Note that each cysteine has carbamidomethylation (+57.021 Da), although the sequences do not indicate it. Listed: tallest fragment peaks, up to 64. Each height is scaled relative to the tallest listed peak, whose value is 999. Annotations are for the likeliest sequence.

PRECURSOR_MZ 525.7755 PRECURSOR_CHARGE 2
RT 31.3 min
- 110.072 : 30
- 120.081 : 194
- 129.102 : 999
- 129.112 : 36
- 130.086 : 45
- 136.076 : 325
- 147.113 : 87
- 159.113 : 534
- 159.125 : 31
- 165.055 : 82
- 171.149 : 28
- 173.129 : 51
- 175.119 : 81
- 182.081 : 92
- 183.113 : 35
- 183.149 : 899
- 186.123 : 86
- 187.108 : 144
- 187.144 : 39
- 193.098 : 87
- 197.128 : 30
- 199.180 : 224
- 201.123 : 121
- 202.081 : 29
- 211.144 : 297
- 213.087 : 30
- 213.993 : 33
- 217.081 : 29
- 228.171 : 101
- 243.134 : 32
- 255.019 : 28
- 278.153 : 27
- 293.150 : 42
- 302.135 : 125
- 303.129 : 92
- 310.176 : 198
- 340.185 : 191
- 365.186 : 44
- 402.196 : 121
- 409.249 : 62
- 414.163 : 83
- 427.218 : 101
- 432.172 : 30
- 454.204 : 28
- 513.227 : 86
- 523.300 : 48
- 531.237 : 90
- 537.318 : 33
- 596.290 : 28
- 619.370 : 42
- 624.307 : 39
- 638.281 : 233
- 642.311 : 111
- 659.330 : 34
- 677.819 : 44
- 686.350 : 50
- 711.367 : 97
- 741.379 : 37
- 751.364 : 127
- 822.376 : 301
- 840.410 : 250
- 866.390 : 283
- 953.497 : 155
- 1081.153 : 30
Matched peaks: 182.081 y1 +Y | 310.176 y2 +K | 409.249 y3 +V | 711.367 y6 +SSQ | 840.410 y7 +E | 953.497 y8 +L | 211.144 b2 +PL | 340.185 b3 +E | 427.218 b4 +S | 642.311 b6 +SQ | 741.379 b7 +V | 293.150 y2-NH3 | 183.149 a2 | 303.129 internal SSQ | 402.196 internal SSQV | 432.172 internal ESSQ | 136.076 imm(Y)
Possible peptides:
  PLESSQVKY [99%]
Formula: C47H75N11O16
Protein match: Protein TFG (TFG, Q92734)
Residues: 96-104
Protein's organism: Homo sapiens

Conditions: Derived from Homo sapiens. Acquired with HCD fragmentation.